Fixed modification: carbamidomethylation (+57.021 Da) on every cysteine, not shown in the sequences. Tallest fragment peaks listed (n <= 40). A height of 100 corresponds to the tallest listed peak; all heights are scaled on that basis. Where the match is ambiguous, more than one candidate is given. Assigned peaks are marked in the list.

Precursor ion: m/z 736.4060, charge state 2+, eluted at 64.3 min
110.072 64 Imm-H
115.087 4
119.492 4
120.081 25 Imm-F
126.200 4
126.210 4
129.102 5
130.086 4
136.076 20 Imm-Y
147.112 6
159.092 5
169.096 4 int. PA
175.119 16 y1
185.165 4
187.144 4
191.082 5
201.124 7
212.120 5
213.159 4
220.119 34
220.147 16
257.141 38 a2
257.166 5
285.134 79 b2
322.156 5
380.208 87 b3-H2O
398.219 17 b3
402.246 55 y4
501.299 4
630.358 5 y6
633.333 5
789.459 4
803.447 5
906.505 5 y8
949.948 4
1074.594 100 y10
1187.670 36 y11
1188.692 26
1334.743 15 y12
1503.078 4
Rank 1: HFLPAYILDGVAR, near certain
PTMs: none; Explained intensity: 76%; Source protein: Putative fatty acyl-CoA reductase CG5065 (CG5065, A1ZAI5); Residues: 472-484; Measured neutral mass: 1470.797 Da; Order not fixed by the main ion series: P4-A5, Y6-I7, L8-D9, G10-A12

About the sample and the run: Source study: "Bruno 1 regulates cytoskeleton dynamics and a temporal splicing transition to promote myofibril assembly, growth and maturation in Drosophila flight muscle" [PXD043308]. The sample comes from Drosophila melanogaster. The digesting enzyme was trypsin. MS2 spectra: HCD, acquired on Q Exactive HF.